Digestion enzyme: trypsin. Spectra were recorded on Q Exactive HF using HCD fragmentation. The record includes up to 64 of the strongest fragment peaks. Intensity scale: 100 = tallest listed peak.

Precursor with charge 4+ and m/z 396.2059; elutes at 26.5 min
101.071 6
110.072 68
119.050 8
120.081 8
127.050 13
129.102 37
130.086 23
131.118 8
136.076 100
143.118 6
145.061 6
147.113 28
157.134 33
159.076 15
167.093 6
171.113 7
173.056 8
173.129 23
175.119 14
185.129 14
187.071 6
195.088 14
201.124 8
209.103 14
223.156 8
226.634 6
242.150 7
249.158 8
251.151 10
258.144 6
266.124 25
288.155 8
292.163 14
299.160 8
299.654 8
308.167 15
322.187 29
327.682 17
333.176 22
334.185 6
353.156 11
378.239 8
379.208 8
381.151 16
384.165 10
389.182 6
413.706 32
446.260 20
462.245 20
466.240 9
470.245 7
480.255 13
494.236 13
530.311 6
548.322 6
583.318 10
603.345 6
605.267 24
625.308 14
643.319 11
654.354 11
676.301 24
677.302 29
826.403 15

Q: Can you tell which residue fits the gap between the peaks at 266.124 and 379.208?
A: The spacing of 113.084 matches leucine or isoleucine (L/I), whose residue mass is 113.084.

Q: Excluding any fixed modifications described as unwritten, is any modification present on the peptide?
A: Nope.

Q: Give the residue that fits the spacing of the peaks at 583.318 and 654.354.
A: A gap of 71.036 fits alanine (A), residue mass 71.037.

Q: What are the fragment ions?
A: 101.071: a2, 110.072: H immonium, 129.102: y1-H2O, 130.086: y1-NH3, 136.076: Y immonium, 143.118: int. LG-CO, 145.061: int. GD-CO, 147.113: y1, 159.076: int. DA-CO, 167.093: y3++, 171.113: int. LG, 173.056: int. GD, 187.071: int. DA, 195.088: int. GH, 209.103: int. AH, 223.156: int. HL-CO, 251.151: int. HL, 258.144: y2-H2O, 266.124: b3, 292.163: y5++, 322.187: int. AHI, 327.682: y6++, 333.176: y3, 379.208: b4, 381.151: int. GDAH, 413.706: y8++, 446.260: y4, 462.245: b5-H2O, 470.245: y9++, 480.255: b5, 583.318: y5, 643.319: b6, 654.354: y6, 826.403: y8

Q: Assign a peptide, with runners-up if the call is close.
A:
* AGHLTYLGDAHIGEK, probability 99%

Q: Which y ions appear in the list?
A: y1, y3, y4, y5, y6, y8 and y9.

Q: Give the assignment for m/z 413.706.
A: m/z 413.706 is assigned as y8++, that is, the last 8 residues (GDAHIGEK), charge 2+.

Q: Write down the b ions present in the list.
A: b3, b4, b5 and b6.